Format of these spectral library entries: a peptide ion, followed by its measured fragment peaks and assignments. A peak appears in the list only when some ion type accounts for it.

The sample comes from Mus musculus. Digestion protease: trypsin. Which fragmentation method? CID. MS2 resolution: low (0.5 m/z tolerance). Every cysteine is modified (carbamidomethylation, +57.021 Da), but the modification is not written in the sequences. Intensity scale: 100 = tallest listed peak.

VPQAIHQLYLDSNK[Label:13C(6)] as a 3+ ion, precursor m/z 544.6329
[354.2,18] y3,
[387.9,17] b7 2+,
[444.3,22] b8 2+,
[469.2,17] y4,
[511.9,100] y13 3+,
[525.8,15] b9 2+,
[562.4,10] y9 2+,
[582.4,27] b10 2+ or y5,
[654.6,12] y11 2+,
[674.6,8] b12-H2O 2+,
[718.5,24] y12 2+,
[745.4,29] y6,
[767.1,25] y13 2+,
[858.5,22] y7
Est. probability: 0.99